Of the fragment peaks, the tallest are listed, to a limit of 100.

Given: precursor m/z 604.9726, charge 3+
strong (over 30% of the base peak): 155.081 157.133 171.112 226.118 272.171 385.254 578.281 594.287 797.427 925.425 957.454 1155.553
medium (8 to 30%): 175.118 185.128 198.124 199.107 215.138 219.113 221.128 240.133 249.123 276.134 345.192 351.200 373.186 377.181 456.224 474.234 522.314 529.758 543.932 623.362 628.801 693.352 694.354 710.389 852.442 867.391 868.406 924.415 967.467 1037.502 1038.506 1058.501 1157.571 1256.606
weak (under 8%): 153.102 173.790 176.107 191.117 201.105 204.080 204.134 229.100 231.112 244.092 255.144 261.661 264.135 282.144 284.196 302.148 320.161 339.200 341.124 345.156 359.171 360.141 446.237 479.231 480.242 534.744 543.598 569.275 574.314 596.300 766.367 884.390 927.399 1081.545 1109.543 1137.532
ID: ALPGAFTPTC(+57.02)SSTHLPR
Match confidence: 0.99
Mods: carbamidomethylation on C10
Formula: C79H125N23O24S
Calculated monoisotopic mass: 1811.8989 Da
Explained intensity: 66%
Bonds covered: 14 of 16
Specificity: one end was not made by the enzyme
Interpreted peaks:
int PG	155.081
a2	157.133
int TP-28	171.112
y1	175.118
b2	185.128
int AF-28	191.117
int TP	199.107
int AF	219.113
int FT-28	221.128
int PGA	226.118
int FT-18	231.112
int FT	249.123
y2-17	255.144
y4^2+	261.661
y2	272.171
int GAF	276.134
int AFT-18	302.148
int AFT	320.161
b4	339.200
int PGAF	373.186
int GAFT	377.181
y3	385.254
int PGAFT	474.234
y8^2+	479.231
y4	522.314
y9^2+	529.758
y15^3+	543.598
y10-18^2+	569.275
y10^2+	578.281
y5	623.362
y11^2+	628.801
y6	710.389
y14^2+	766.367
y7	797.427
y8	957.454
y9	1058.501
y10-18	1137.532
y10	1155.553
y11	1256.606

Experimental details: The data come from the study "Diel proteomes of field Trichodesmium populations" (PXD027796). Conditions of this sample: organism: Trichodesmium; material: colonies of mixed morphology; setting: open ocean surface, subtropical Atlantic; extract: SDS protein extract, tryptic digest. The protease here was trypsin. Spectra were acquired on Q Exactive HF.